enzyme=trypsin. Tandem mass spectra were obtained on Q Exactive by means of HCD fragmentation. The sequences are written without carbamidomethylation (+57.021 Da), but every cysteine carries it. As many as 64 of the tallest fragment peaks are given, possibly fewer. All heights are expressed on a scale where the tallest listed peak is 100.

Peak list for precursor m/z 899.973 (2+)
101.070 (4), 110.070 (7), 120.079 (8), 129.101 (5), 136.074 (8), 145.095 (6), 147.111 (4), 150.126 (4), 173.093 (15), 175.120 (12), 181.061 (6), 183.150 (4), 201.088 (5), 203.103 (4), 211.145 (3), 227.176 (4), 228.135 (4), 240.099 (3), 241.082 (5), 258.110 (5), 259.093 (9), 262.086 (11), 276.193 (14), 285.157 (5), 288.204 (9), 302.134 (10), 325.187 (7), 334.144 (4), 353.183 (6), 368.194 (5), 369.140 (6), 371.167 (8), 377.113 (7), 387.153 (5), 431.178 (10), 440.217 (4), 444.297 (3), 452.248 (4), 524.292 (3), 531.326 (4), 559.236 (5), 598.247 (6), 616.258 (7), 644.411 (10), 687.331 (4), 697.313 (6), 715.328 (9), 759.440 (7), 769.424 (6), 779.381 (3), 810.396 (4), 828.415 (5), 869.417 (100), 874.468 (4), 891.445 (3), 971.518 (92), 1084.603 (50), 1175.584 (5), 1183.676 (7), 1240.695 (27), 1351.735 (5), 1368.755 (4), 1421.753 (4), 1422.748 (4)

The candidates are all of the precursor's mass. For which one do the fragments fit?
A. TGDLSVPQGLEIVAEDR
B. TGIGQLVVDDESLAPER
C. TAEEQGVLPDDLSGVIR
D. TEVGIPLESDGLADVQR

Option C. b and y ions matched in the spectrum: 1 for A, 1 for B, 19 for C and 1 for D.

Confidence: almost certain
Annotated peaks: 101.070: Imm-Q; 145.095: a2; 173.093: b2; 175.120: y1; 183.150: internal LP-CO; 201.088: internal AE; 211.145: internal LP; 240.099: internal EQ-H2O; 241.082: internal EE-H2O; 258.110: internal EQ; 259.093: internal EE; 285.157: internal QGV; 288.204: y2; 302.134: b3; 369.140: internal EEQ-H2O; 387.153: internal EEQ; 431.178: b4; 444.297: y4; 531.326: y5; 559.236: b5; 598.247: b6-H2O; 616.258: b6; 644.411: y6; 687.331: a7; 697.313: b7-H2O; 715.328: b7; 759.440: y7; 810.396: b8-H2O; 828.415: b8; 874.468: y8; 891.445: prec-NH3^2; 971.518: y9; 1084.603: y10; 1183.676: y11; 1240.695: y12; 1351.735: y13-NH3; 1368.755: y13